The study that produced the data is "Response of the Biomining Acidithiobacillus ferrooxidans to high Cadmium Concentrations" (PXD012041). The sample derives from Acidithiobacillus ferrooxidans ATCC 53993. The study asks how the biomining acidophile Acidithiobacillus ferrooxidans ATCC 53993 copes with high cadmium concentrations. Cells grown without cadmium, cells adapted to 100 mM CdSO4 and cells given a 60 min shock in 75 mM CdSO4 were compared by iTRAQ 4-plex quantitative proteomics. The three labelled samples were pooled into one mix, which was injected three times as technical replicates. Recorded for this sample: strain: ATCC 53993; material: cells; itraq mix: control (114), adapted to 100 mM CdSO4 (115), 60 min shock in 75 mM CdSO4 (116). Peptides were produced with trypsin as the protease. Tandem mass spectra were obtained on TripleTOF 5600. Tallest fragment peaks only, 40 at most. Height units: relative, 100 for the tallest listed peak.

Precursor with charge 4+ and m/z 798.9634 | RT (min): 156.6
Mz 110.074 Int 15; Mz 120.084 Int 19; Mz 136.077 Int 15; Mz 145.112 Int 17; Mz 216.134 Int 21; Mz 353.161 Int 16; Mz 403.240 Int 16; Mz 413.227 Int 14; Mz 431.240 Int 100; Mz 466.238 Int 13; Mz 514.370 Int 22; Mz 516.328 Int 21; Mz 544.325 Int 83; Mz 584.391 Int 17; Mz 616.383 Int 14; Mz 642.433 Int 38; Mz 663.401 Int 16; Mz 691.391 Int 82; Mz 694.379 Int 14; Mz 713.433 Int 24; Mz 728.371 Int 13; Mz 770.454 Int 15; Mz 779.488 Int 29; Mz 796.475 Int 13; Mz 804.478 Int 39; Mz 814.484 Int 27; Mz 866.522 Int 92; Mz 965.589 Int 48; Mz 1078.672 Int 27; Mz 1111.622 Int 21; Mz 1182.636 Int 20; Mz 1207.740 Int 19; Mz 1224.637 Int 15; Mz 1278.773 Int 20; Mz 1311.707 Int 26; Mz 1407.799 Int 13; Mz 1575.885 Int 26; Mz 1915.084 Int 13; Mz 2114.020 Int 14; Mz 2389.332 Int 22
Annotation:
ion	m/z
imm H	110.074
y10+++	403.240
b3-H2O+	413.227
b3+	431.240
int. SHQL	466.238
y4+	514.370
a4+	516.328
b4+	544.325
int. PTLK[iTRAQ4plex]	584.391
int. TLK[iTRAQ4plex]E	616.383
y5+	642.433
a5+	663.401
b5+	691.391
int. PTLK[iTRAQ4plex]E	713.433
y6+	779.488
b6+	804.478
int. PTLK[iTRAQ4plex]ET	814.484
y7+	866.522
y8+	965.589
y9+	1078.672
y11+	1278.773
y12+	1407.799
y14+	1575.885
b15+	1915.084
y20+	2389.332
Ranking:
1. [iTRAQ4plex]-ASQIFIPTLK[iTRAQ4plex]ETPAEAELVSHQLLLR: 0.99
Modified residues: an iTRAQ 4-plex tag on the N-terminus and an iTRAQ 4-plex tag on K10; Theoretical neutral mass: 3191.8162 Da; Precursor error: +2.6 ppm; Bond coverage: 14 of 25; From protein: Proline--tRNA ligase (proS, B5EKH7); Protein positions: 3-28; Residues whose order the peaks leave open: A1-Q3, P7-T12, P13-A14, L23-R26